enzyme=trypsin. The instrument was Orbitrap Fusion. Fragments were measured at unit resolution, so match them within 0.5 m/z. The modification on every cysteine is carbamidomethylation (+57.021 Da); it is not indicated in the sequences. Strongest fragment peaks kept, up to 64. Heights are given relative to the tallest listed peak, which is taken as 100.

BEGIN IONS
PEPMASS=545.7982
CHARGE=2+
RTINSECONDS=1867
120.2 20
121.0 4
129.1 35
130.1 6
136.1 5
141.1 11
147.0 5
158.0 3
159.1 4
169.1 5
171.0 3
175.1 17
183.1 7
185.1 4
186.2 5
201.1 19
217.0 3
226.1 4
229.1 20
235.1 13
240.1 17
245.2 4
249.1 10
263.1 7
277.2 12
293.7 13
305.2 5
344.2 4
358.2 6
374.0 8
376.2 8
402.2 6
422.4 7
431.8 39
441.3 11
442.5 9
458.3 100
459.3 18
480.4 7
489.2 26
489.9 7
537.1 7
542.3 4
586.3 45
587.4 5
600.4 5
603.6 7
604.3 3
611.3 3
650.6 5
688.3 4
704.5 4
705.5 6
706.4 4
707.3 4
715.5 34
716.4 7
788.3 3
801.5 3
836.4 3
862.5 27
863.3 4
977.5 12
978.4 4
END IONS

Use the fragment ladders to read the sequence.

The precursor at m/z 545.7982, charge 2+, has a neutral mass of 1089.582 Da.

y ladder from the C-terminus, baseline water + proton = 19.018:
y1 175.1: +156.1 = R
y(n) 458.3: +283.2 = a gap (could be P + W, in either order)
y(n) 586.3: +128.0 = K/Q
y(n) 715.5: +129.2 = E
y(n) 862.5: +147.0 = F
y(n) 977.5: +115.0 = D
Gap between the last y ion and the whole peptide (MH+): 113.1 = L/I

b series from the N-terminal end, starting value H+ (1.007):
b2 229.1: +228.1 = a gap (could be D + L/I, or E + V, or M + P, or N + N, in either order)
b3 376.2: +147.1 = F

Putting the steps together: LDFE(K/Q){283.2}R. This is not a full sequence. L stands for leucine or isoleucine, which have the same mass.

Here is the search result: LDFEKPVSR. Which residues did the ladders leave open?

PVS accounts for the 283.2 gap (calc. 283.153).
The whole peptide comes to 1089.582 Da, against 1089.582 measured.

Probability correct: 99%
Peak identities:
175.1  y1
458.3  y4
586.3  y5
293.7  y5 2+
715.5  y6
862.5  y7
431.8  y7 2+
977.5  y8
489.2  y8 2+
229.1  b2
376.2  b3
158.0  y1-NH3
245.2  y2-NH3
344.2  y3-NH3
441.3  y4-NH3
201.1  a2
801.5  a7
120.2  imm. F
459.3  y4 M+1
587.4  y5 M+1
716.4  y6 M+1
863.3  y7 M+1
978.4  y8 M+1